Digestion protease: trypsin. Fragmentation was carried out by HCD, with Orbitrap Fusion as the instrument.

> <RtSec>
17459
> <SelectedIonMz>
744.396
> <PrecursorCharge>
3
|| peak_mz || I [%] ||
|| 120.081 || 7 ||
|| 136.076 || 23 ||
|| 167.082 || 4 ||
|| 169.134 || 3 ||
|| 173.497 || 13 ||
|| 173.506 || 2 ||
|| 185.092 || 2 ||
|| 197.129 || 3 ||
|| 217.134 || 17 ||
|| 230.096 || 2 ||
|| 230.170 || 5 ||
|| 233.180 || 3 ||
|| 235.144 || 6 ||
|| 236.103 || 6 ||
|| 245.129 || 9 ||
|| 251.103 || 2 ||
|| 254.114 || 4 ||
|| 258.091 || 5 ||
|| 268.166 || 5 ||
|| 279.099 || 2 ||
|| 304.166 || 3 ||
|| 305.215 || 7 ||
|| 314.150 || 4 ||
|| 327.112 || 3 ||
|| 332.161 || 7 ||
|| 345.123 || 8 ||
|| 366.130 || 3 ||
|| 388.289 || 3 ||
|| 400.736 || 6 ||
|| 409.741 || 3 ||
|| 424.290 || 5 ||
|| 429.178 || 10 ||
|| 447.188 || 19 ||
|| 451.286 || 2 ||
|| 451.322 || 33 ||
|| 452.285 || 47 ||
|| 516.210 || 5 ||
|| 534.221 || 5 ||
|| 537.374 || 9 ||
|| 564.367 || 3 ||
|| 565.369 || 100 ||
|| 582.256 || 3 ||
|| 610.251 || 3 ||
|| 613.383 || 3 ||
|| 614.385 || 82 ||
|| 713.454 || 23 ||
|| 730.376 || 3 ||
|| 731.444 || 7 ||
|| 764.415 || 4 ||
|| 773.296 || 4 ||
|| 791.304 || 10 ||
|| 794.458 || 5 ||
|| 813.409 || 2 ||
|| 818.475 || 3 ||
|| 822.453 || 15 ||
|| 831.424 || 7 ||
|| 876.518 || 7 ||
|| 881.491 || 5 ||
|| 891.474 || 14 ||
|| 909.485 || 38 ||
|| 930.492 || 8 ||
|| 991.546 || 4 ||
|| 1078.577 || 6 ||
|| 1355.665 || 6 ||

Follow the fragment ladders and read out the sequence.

Converting the precursor at m/z 744.396 (3+) to neutral mass gives 2230.166 Da.

y series (read from the C-terminus; start 19.018, water plus a proton):
y1 451.322: +432.304 = K(+304.21)
y2 614.385: +163.063 = Y
y3 713.454: +99.069 = V
y4 876.518: +163.064 = Y
y5 991.546: +115.028 = D
y6 1078.577: +87.031 = S
What remains between the final y ion and the whole peptide (MH+)? 1152.60 = an open gap

Series: b; read from: N-terminus; start: a proton (1.007):
b1 452.285: +451.278 = F with the terminal +304.21
b2 565.369: +113.084 = L/I
b4 822.453: +257.084 = a gap that may be C(+57.02) + P, or E + Q (this step gives no order)
b5 909.485: +87.032 = S
b? 1355.665: +446.180 = an open gap

Across the two ladders, b 909.485 to the complement of y 1078.577: 244.12 = a gap that may be F + P, or L/I + M (this step gives no order)

Combined: (tmtpro)-FL[gap 257.084]S[gap 244.12]SDYVYK(tmtpro). These steps give only the mass of each gap. Leu and Ile weigh the same, so both are written L.

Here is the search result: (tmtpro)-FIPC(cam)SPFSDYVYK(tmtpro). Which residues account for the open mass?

Gap 257.084 -> PC(cam) (257.083)
Gap 244.12 -> PF (244.121)
Total: 2230.163 Da calculated, 2230.166 Da from the precursor.

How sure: secure
Peak labels: 120.081: immonium F | 136.076: immonium Y | 167.082: int(SP-H2O) | 185.092: int(SP) | 217.134: int(PF-CO) | 230.096: int(PC(cam)-CO) | 245.129: int(PF) | 251.103: int(DY-CO) | 258.091: int(PC(cam)) | 279.099: int(DY) | 305.215: cleaved tag | 314.150: int(SPF-H2O) | 327.112: int(PC(cam)S-H2O) | 332.161: int(SPF) | 345.123: int(PC(cam)S) | 366.130: int(SDY) | 424.290: a1 | 447.188: int(PFSD) | 451.322: y1 | 452.285: b1 | 537.374: a2 | 565.369: b2 | 610.251: int(PFSDY) | 614.385: y2 | 713.454: y3 | 794.458: a4 | 822.453: b4 | 876.518: y4 | 881.491: a5 | 891.474: b5-H2O | 909.485: b5 | 991.546: y5 | 1078.577: y6 | 1355.665: b9